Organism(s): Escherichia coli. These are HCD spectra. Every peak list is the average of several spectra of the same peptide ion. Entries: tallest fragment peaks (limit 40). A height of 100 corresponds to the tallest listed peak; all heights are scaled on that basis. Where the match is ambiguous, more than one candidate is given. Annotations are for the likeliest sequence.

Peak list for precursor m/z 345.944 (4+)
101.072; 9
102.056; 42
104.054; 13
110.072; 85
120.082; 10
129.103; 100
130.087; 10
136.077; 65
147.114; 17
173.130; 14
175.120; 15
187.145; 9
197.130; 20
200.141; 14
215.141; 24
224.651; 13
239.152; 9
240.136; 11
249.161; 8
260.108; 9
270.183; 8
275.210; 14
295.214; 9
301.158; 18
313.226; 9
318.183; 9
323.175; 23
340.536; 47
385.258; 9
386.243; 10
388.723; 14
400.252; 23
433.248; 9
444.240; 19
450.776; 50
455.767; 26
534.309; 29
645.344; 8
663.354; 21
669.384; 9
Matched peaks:
- y1 +K, 147.114
- y2 +K, 275.210
- y4 +MQ, 534.309
- y5 +E, 663.354
- y6^2 +L, 388.723
- b2 +AK, 200.141
- b3 +L, 313.226
- y1-H2O, 129.103
- y1-NH3, 130.087
- y3-H2O, 385.258
- y3-NH3, 386.243
- y5-H2O, 645.344
- y5-H2O^2, 323.175
- y7-H2O^2, 444.240
- b3-H2O, 295.214
- immonium Q, 101.072
- immonium E, 102.056
- immonium M, 104.054
- immonium Y, 136.077
Best hit: AKLYELEMQKK
Est. probability: 99%
Bond coverage: 7 of 10 | Source protein: Peptide chain release factor RF2 (prfB, P07012) | Protein's organism: Escherichia coli | Order taken from the database: A1-K2, Y4-E5, M8-Q9